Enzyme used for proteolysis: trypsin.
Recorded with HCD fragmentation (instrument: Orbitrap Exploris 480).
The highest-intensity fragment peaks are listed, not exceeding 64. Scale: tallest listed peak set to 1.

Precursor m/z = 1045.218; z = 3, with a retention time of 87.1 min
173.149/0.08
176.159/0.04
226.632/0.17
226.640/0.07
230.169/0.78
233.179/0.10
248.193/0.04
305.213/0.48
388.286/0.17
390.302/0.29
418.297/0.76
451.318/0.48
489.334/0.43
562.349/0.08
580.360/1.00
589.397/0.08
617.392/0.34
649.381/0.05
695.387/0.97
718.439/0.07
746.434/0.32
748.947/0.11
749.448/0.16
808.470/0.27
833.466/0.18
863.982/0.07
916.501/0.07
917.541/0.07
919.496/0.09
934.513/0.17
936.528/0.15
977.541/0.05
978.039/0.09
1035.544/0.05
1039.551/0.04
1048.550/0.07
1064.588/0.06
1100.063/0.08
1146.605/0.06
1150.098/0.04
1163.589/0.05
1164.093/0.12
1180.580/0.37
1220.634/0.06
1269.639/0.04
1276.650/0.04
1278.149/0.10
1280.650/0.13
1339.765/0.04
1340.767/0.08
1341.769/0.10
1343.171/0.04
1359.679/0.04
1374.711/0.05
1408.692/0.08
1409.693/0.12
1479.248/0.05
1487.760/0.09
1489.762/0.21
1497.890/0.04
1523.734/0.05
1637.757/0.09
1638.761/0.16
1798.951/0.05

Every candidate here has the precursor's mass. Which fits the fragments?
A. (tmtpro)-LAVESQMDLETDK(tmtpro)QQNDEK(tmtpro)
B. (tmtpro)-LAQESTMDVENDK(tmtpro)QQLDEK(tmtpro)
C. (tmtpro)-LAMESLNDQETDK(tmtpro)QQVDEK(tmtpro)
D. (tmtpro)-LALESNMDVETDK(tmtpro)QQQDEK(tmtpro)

It is B, (tmtpro)-LAQESTMDVENDK(tmtpro)QQLDEK(tmtpro). b and y ions that find a matching peak: 5 for A, 18 for B, 5 for C and 5 for D.

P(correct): 0.99
Annotation: 305.213 = whole tag; 390.302 = a(1); 418.297 = b(1); 451.318 = y(1); 489.334 = b(2); 562.349 = y(2)-H2O; 580.360 = y(2); 589.397 = a(3); 617.392 = b(3); 695.387 = y(3); 718.439 = a(4); 746.434 = b(4); 748.947 = y(7)(2+); 749.448 = y(7)(2+) iso1; 808.470 = y(4); 833.466 = b(5); 916.501 = b(6)-H2O; 919.496 = y(5)-NH3; 934.513 = b(6); 936.528 = y(5); 977.541 = y(11)(2+); 978.039 = y(11)(2+) iso1; 1039.551 = p-NH3(3+); 1064.588 = y(6); 1163.589 = b(15)(2+); 1164.093 = b(15)(2+) iso1; 1180.580 = b(8); 1408.692 = b(10); 1409.693 = b(10) iso1; 1637.757 = b(12); 1638.761 = b(12) iso1